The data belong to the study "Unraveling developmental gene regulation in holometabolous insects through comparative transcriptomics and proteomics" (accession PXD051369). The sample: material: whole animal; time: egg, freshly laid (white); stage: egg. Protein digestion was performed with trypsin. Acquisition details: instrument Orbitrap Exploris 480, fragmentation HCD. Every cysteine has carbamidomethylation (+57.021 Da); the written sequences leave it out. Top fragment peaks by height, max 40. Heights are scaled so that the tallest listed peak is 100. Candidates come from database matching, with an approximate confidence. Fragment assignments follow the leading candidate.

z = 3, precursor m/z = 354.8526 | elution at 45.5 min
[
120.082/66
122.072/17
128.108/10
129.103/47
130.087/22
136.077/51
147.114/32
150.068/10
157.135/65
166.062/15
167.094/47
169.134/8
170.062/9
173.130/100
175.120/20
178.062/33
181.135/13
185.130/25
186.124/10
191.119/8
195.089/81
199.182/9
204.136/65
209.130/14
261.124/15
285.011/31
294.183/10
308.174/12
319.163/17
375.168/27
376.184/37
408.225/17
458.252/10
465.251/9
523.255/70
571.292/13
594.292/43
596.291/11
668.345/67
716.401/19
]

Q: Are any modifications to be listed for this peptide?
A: Nope.

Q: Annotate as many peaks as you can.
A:
y1 +K 147.114
y2 +F 294.183
y3 +N 408.225
y4 +Y 571.292
y5 +P 668.345
y1-H2O 129.103
y1-NH3 130.087
b6-H2O++ 319.163
b7-H2O++ 376.184
a2 173.130
int LGH 308.174
int PYN 375.168
imm. F 120.082
imm. Y 136.077

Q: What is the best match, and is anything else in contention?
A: SLGHPYNFK
Confidence in the match: confident, 99%

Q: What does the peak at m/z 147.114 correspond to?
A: What appears at m/z 147.114 is y1, namely the last residue (K), charge 1+.

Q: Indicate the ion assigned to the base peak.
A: Assignment for m/z 173.130: a2, i.e. the first 2 residues (SL), charge 1+, minus CO.

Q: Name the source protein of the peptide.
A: 15-hydroxyprostaglandin dehydrogenase [NAD(+)]-like (101737635, A0A8R2ALI3), residues 185 to 193; number of other genes with the same peptide: 4.